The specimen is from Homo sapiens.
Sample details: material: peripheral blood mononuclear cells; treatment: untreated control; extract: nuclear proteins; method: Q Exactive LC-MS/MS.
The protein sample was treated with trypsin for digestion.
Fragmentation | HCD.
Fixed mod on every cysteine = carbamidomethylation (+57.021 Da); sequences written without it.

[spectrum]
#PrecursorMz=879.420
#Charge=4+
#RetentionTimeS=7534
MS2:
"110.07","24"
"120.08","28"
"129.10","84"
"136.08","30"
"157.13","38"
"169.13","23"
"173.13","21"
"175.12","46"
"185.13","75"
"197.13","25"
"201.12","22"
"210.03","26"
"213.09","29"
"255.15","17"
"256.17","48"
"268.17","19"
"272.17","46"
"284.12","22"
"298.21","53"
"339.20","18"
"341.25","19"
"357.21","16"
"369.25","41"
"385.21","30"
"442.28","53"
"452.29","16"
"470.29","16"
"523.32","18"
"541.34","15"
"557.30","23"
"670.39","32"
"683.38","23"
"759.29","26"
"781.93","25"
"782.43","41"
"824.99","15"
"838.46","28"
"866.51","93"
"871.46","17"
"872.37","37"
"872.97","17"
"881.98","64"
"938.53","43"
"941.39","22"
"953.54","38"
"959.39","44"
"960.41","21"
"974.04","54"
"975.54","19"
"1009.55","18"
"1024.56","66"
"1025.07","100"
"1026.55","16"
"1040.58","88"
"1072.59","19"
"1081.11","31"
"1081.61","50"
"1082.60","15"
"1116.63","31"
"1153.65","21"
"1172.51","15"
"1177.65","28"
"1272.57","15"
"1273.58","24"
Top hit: SSGHSSSELSPDAVEKAGMSSN(+0.98)QSISSPVLDAVPR, uncertain, 55%; alternatively SSGHSSSELSPDAVEKAGMSSNQ(+0.98)SISSPVLDAVPR, outside chance, 25%; alternatively SSGHSSSELSPDAVEKAGMSSNQSISSPVLDAVPR as its M+1 isotope, outside chance, 5%
Protein: Serine/arginine repetitive matrix protein 2 (SRRM2, Q9UQ35)
Species: Homo sapiens
Precursor neutral mass: 3513.651 Da
Explained peaks, assuming the first: immonium H (110.07) | y1+ (175.12) | y2-NH3+ (255.15) | internal AVP (268.17) | y2+ (272.17) | internal PDA (284.12) | internal VEK-H2O (339.20) | internal VEK (357.21) | internal ISSP (385.21) | y4+ (442.28) | y5+ (557.30) | y6+ (670.39) | b8+ (759.29) | y8+ (866.51) | b9+ (872.37) | b10-H2O+ (941.39) | y9+ (953.54) | y10+ (1040.58) | y11+ (1153.65) | b24-H2O++ (1172.51) | b26-H2O++ (1272.57)